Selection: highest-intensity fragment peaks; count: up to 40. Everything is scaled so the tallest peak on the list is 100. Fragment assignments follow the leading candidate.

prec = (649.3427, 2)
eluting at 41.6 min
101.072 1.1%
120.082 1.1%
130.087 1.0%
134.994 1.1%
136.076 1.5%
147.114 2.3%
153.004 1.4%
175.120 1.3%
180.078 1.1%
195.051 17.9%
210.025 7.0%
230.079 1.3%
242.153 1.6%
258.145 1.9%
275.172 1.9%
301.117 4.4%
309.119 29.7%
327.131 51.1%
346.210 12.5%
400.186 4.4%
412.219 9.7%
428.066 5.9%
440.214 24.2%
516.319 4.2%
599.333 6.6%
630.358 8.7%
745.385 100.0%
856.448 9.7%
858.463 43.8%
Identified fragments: y1 +K 147.11; y2 +Q 275.17; y3 +A 346.21; y5 +AV 516.32; y6 +N 630.36; y7 +D 745.39; y8 +I 858.46; b3 +(-17.03)-QSQ 327.13; b4 +L 440.21; y1-NH3 130.09; y2-NH3 258.15; b3-H2O 309.12; a4 412.22; internal DN 230.08; internal DNA 301.12; internal DNAV 400.19; imm. Q 101.07
Proposed peptides:
- (-17.03)-QSQLIDNAVAQK	99%
Elemental formula: C55H92N16O20; Matched intensity: 84%; Bonds covered: 8 of 11; Observed mass: 1296.671 Da

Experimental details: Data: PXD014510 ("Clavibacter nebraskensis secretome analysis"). Biological source: Clavibacter nebraskensis NCPPB 2581. Experimental condition: material: bacterial secretome; strain: DOAB232 (weakly aggressive); medium: tomato xylem sap (non-host). Proteins were digested with trypsin. The data come from Q Exactive.